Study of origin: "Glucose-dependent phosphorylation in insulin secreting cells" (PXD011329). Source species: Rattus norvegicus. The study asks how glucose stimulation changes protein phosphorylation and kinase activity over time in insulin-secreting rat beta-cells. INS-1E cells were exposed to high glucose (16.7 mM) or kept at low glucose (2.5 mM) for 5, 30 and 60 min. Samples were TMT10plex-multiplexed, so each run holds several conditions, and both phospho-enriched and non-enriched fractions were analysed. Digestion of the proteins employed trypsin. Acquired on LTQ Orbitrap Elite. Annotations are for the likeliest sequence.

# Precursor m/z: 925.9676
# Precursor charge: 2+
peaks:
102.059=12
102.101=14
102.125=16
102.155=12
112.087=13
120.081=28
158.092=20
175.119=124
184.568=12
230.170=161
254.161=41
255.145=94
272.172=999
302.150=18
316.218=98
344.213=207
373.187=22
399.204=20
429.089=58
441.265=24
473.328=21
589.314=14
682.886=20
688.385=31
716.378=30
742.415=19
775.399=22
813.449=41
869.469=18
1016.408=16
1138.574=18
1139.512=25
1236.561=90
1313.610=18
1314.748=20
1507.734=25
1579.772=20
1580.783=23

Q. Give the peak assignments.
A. y1 +R (175.119); y2 +P (272.172); y11 (1313.610); y13 +PP (1507.734); b1 +(tmt)-N (344.213); b2 +P (441.265); b5 +PGF (742.415); b6 +A (813.449); b12 (1579.772); y1-17 (158.092); y2-18 (254.161); y2-17 (255.145); a1 (316.218); internal PGF (302.150); internal PGFA (373.187); internal PPGF (399.204); immonium R-17 (112.087); immonium F (120.081); tag ion (230.170); b12 isotope (1580.783)

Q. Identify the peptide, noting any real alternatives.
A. (tmt)-NPPGFAFVEFEDPR (99%)

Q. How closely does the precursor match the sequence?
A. We calculate m/z 925.9674, so the error is +0.2 ppm.

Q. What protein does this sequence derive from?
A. Serine/arginine-rich splicing factor 7 (Srsf7, A6H9R6), residues 45 to 58 (not unique: other genes encoding it, 3).

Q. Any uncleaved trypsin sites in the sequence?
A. No, none.

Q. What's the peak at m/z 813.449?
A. The m/z 813.449 peak is b6, meaning the first 6 residues (NPPGFA), charge 1+.